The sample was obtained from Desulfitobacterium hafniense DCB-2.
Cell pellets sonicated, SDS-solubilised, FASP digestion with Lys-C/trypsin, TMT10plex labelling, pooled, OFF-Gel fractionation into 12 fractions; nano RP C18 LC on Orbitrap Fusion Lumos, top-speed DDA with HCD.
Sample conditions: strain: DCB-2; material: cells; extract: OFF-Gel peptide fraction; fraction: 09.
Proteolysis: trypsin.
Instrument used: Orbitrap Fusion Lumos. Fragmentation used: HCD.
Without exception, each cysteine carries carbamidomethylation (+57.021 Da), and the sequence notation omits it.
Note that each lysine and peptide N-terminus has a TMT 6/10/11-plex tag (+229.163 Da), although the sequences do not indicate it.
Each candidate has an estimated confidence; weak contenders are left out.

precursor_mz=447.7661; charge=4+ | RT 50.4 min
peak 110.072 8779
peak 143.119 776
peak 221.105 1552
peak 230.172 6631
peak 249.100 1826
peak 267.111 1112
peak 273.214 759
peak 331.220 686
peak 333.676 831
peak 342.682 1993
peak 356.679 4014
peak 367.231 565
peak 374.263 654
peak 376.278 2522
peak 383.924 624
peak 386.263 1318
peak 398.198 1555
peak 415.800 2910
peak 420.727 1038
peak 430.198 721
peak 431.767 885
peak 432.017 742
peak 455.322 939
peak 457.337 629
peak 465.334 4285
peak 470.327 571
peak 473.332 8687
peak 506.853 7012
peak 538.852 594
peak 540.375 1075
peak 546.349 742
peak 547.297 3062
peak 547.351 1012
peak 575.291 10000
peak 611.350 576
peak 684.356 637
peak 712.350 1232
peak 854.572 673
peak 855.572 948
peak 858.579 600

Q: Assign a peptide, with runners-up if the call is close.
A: TDEHM[Oxidation]VKPK (confident, 99%)

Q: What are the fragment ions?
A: 575.291 (b3); 110.072 (imm. H); 473.332 (y2); 506.853 (y5-CH4SO++); 230.172 (intact tag); 465.334 (y4++); 356.679 (b4++); 547.297 (a3); 415.800 (y3++); 376.278 (y1); 249.100 (int(EH-H2O)); 712.350 (b4); 267.111 (int(EH)); 455.322 (y2-H2O); 431.767 (parent-CH4SO++++); 432.017 (parent-CH4SO++++ isotope); 430.198 (b5++); 331.220 (b1); 684.356 (a4); 457.337 (int(VK)); 538.852 (y5++)

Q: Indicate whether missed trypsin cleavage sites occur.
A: No missed sites.